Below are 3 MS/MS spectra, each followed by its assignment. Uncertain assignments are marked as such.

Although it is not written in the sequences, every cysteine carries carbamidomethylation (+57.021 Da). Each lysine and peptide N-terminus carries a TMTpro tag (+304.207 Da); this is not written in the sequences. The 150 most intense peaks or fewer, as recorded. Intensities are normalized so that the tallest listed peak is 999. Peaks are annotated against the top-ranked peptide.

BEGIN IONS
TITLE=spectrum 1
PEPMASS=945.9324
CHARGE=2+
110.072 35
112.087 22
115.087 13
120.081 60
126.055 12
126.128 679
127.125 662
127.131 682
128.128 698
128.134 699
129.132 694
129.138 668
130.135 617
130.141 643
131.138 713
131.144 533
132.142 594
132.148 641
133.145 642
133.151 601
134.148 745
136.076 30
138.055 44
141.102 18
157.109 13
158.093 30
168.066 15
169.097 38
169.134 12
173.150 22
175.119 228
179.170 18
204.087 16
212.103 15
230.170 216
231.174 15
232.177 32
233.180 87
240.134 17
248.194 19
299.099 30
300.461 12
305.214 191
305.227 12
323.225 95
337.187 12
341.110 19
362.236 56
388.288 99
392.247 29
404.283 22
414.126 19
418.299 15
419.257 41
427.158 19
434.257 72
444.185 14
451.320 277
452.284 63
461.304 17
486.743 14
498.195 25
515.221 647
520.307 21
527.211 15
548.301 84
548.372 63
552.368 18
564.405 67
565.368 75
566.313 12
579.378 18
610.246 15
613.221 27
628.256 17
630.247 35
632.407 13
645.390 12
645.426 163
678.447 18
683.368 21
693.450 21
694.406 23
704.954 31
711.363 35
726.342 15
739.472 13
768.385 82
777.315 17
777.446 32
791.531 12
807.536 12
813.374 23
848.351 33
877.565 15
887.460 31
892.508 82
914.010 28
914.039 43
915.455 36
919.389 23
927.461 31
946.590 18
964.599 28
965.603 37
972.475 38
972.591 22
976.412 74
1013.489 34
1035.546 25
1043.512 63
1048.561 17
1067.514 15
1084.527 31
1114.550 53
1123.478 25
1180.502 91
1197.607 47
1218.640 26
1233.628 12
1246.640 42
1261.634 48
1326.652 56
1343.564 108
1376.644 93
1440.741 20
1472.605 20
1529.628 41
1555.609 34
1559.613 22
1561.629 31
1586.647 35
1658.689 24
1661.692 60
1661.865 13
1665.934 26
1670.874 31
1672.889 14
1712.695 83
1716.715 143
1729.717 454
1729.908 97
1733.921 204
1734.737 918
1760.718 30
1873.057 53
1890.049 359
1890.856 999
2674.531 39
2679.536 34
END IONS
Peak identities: imm R-NH3 = 112.087; imm F = 120.081; reporter ion = 126.128; reporter ion = 127.125; reporter ion = 127.131; reporter ion = 128.128; reporter ion = 128.134; reporter ion = 129.132; reporter ion = 129.138; reporter ion = 130.135; reporter ion = 130.141; reporter ion = 131.138; reporter ion = 131.144; reporter ion = 132.142; reporter ion = 132.148; reporter ion = 133.145; reporter ion = 133.151; reporter ion = 134.148; imm Y = 136.076; y1-H2O+ = 157.109; y1-NH3+ = 158.093; y1+ = 175.119; whole tag = 305.214; internal-DAD[Dehydrated]G = 341.110; b1+ = 362.236; b2+ = 419.257; y4-NH3+ = 427.158; y4+ = 444.185; y5-NH3+ = 498.195; y5+ = 515.221; a3+ = 520.307; b3+ = 548.301; y6-NH3+ = 613.221; y6+ = 630.247; a4+ = 683.368; b4+ = 711.363; b5+ = 768.385; y7+ = 777.315; y8+ = 848.351; a6+ = 887.460; b6+ = 915.455; y9+ = 919.389; b7+ = 972.475; y10+ = 976.412; b8+ = 1043.512; b9+ = 1114.550; y11+ = 1123.478; y12+ = 1180.502; y13+ = 1343.564; b11+ = 1376.644; y14+ = 1472.605; y15+ = 1529.628; parent+ = 1890.856
Best hit: GGEYGFGAAFDAD[Dehydrated]GDR
Estimated confidence: 45%
Runners-up: GGEYGFGAAFDADGD[Dehydrated]R (prob. 45%)
Taxon: Python bivittatus
Precursor neutral mass: 1889.850 Da

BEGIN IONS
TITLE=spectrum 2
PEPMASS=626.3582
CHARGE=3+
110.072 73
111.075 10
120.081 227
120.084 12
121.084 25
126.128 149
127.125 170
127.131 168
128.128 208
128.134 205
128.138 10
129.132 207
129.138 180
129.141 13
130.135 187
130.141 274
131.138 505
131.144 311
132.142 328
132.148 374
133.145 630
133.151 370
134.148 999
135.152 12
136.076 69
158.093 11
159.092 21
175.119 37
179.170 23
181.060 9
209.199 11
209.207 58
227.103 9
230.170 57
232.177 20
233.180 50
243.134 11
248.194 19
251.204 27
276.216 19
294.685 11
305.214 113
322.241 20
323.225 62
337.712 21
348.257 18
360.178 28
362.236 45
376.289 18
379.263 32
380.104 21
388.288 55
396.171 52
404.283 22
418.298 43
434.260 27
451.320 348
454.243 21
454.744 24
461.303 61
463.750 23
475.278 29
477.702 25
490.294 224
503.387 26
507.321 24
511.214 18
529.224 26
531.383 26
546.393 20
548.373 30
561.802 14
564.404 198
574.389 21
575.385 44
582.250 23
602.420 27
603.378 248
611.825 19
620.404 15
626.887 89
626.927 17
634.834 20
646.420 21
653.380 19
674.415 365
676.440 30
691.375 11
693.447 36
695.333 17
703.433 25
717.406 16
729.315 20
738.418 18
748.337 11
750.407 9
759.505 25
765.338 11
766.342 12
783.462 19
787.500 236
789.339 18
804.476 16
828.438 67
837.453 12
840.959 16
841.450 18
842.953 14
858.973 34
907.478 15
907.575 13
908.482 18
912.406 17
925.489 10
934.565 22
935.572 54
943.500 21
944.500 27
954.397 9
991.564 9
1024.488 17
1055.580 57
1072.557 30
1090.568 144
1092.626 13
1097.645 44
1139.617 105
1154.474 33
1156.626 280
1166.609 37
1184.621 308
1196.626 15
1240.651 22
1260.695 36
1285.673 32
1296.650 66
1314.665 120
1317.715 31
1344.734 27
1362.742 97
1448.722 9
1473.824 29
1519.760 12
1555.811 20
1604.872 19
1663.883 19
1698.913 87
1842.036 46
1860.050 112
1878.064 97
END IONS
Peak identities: imm F = 120.081; imm F iso1 = 121.084; reporter ion = 126.128; reporter ion = 127.125; reporter ion = 127.131; reporter ion = 128.128; reporter ion = 128.134; reporter ion = 128.138; reporter ion = 129.132; reporter ion = 129.138; reporter ion = 129.141; reporter ion = 130.135; reporter ion = 130.141; reporter ion = 131.138; reporter ion = 131.144; reporter ion = 132.142; reporter ion = 132.148; reporter ion = 133.145; reporter ion = 133.151; reporter ion = 134.148; reporter ion = 135.152; internal-EL = 243.134; whole tag = 305.214; b1+ = 362.236; internal-PE[Cation:Al]E = 380.104; y1+ = 451.320; b2+ = 490.294; internal-LFPE[Cation:Al] = 511.214; y2-H2O+ = 546.393; y2+ = 564.404; a3+ = 575.385; b3+ = 603.378; a4+ = 646.420; b4+ = 674.415; y3+ = 693.447; a5+ = 759.505; b5+ = 787.500; y4-H2O+ = 828.438; y5-H2O+ = 925.489; b6+ = 934.565; y5+ = 943.500; y6-H2O+ = 1072.557; y6+ = 1090.568; a8+ = 1156.626; b8-H2O+ = 1166.609; b8+ = 1184.621
Best hit: GQLALFPEELK, carrying an aluminium ion in place of three protons (+23.958 Da) at an undetermined site
Estimated confidence: 90%
Runners-up: none
Taxon: Python bivittatus
Precursor neutral mass: 1876.053 Da

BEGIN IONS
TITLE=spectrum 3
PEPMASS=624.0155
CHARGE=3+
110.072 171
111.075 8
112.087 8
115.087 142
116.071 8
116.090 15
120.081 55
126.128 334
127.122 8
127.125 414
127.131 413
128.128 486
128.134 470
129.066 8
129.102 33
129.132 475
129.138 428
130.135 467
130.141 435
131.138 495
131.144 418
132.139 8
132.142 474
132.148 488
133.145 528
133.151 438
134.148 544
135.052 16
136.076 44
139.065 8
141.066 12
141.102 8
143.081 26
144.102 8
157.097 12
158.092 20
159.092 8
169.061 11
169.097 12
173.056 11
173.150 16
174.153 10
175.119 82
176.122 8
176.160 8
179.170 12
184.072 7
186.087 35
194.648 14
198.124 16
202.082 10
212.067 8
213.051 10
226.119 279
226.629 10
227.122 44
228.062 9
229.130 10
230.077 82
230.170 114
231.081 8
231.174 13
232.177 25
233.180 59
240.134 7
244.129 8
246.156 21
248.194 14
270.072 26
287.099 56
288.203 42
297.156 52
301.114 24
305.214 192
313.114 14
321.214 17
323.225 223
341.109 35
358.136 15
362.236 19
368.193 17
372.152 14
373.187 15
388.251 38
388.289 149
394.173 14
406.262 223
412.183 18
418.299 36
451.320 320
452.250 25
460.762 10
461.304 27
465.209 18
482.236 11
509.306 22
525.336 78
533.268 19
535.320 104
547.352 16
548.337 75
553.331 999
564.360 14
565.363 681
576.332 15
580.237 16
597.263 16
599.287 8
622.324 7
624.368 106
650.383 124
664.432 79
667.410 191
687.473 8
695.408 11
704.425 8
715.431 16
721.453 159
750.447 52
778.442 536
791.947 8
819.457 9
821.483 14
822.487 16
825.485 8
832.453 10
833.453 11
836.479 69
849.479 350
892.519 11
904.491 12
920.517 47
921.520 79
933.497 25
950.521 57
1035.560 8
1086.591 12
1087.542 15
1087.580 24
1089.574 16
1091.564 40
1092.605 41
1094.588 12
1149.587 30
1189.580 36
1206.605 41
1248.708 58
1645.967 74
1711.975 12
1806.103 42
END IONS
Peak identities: internal-AA-CO = 115.087; internal-AA-CO iso1 = 116.090; imm F = 120.081; reporter ion = 126.128; reporter ion = 127.122; reporter ion = 127.125; reporter ion = 127.131; reporter ion = 128.128; reporter ion = 128.134; internal-GV-CO = 129.102; reporter ion = 129.132; reporter ion = 129.138; reporter ion = 130.135; reporter ion = 130.141; reporter ion = 131.138; reporter ion = 131.144; reporter ion = 132.139; reporter ion = 132.142; reporter ion = 132.148; reporter ion = 133.145; reporter ion = 133.151; reporter ion = 134.148; internal-AA = 143.081; internal-GV = 157.097; internal-AN-CO = 158.092; internal-N[Deamidated]G = 173.056; internal-AN = 186.087; internal-PQ-CO = 198.124; internal-NN[Deamidated]-CO = 202.082; internal-PQ = 226.119; internal-PQ iso1 = 227.122; internal-NN[Deamidated] = 230.077; internal-NN[Deamidated] iso1 = 231.081; internal-NN[Deamidated]G = 287.099; internal-PQA = 297.156; internal-ANN[Deamidated] = 301.114; whole tag = 305.214; internal-ANN[Deamidated]G = 358.136; internal-PQAA = 368.193; internal-AANN[Deamidated] = 372.152; internal-FPQ = 373.187; b1+ = 406.262; y1+ = 451.320; internal-PQAAN = 482.236; a2+ = 525.336; b2-H2O+ = 535.320; y2-H2O+ = 547.352; y2-NH3+ = 548.337; b2+ = 553.331; y2+ = 565.363; internal-PQAANN[Deamidated] = 597.263; b3+ = 650.383; y3+ = 664.432; y4-NH3+ = 704.425; y4+ = 721.453; a4+ = 750.447; b4+ = 778.442; y5-NH3+ = 819.457; a5+ = 821.483; b5-NH3+ = 832.453; y5+ = 836.479; b5+ = 849.479; a6+ = 892.519; b6+ = 920.517; y6-NH3+ = 933.497; y6+ = 950.521; y8+ = 1092.605; b8+ = 1149.587; b9-NH3+ = 1189.580; b9+ = 1206.605
Best hit: TFPQAANN[Deamidated]GVNK
Estimated confidence: 99%
Runners-up: none
Molecular formula: C70[13C]14H134N18[15N]4O25
Calculated mass: 1869.0242 Da
Error: +0.3 ppm
Taxon: Python bivittatus
Precursor neutral mass: 1869.025 Da
Order taken from the database: none

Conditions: In terms of species, the sample is from Python bivittatus. Digest: trypsin. MS/MS acquired on Q Exactive HF-X. Charge deconvolution was applied to those fragments whose charge was readable.